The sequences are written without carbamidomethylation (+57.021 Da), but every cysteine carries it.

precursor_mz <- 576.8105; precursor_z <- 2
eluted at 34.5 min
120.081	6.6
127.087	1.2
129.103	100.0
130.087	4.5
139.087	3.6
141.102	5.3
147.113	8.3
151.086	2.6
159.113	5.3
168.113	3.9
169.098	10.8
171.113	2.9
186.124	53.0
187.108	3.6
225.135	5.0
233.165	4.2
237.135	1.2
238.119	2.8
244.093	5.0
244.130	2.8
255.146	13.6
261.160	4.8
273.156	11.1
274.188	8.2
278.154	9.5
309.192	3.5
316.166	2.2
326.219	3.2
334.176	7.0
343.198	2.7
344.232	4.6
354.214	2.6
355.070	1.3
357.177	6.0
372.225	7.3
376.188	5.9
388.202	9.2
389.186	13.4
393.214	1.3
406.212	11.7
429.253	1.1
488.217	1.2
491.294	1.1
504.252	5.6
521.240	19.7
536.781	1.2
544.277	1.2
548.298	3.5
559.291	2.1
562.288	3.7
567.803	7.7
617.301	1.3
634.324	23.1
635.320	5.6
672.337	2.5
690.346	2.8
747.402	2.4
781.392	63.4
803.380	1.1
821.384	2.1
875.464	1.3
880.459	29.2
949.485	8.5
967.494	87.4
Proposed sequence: GKSVFLDQMK
Reliability: 99%
PTMs: none
Elemental formula: C51H85N13O15S
Protein: eIF5-mimic protein 1 (BZW2, Q9Y6E2)
Taxon: Homo sapiens
Measured neutral mass: 1151.606 Da
Stretches of unproven order: none
Interpreted peaks: 120.08 immonium F, 129.10 y1-H2O, 130.09 y1-NH3, 147.11 y1, 159.11 int. SV-CO, 168.11 b2-H2O, 169.10 b2-NH3, 186.12 b2, 187.11 int. SV, 233.17 int. FL-CO, 244.09 int. DQ, 255.15 b3-H2O, 261.16 int. FL, 273.16 b3, 278.15 y2, 316.17 int. SVF-H2O, 334.18 int. SVF, 344.23 a4, 354.21 b4-H2O, 357.18 int. LDQ, 372.23 b4, 376.19 int. FLD, 388.20 y3-H2O, 389.19 y3-NH3, 406.21 y3, 488.22 int. LDQM, 521.24 y4, 548.30 y9²⁺, 567.80 prec-H2O²⁺, 617.30 y5-NH3, 634.32 y5, 747.40 b7, 781.39 y6, 875.46 b8, 880.46 y7, 949.49 y8-H2O, 967.49 y8

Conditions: In terms of species, the sample is from Homo sapiens. Digestion was done with trypsin. Fragmented by HCD.